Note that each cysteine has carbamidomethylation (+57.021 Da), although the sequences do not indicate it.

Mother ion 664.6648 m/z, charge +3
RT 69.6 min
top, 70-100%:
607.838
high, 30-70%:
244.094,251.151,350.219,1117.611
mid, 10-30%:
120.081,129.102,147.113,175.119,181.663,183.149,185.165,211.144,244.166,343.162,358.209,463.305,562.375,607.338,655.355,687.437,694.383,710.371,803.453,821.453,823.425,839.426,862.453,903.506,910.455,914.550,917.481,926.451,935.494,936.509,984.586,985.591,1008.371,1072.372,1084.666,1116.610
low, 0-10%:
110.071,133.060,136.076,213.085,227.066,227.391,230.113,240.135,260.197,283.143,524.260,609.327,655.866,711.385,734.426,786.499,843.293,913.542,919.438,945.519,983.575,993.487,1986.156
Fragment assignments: 110.071 (immonium H), 129.102 (y1-H2O), 147.113 (y1), 251.151 (b2), 260.197 (y2), 350.219 (b3), 463.305 (b4), 562.375 (b5), 609.327 (y5), 710.371 (y6), 734.426 (b7), 803.453 (b8-H2O), 821.453 (b8), 839.426 (y7), 862.453 (y8-CH4SO), 917.481 (b9-H2O), 926.451 (y8), 935.494 (b9), 993.487 (y9-CH4SO)
ID: LHVIVGDSNMSETTTM(ox)LK, strong or LHVIVGDSNM(ox)SETTTMLK, very weak
Modified residues: oxidation on M16 | Theoretical neutral mass: 1990.9704 Da | Mass error: +1.1 ppm | Cleavages seen: 13 of 17 | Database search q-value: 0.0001 | Protein match: Pup--protein ligase (pafA, P9WNU7) | Protein's organism: Mycobacterium tuberculosis | Residues whose order the peaks leave open: L1-H2, G6-D7, T14-M16

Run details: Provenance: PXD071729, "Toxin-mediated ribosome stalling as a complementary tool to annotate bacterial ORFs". Sample origin: Mycobacterium tuberculosis H37Rv. The protease here was trypsin. Spectrometer: Orbitrap Eclipse.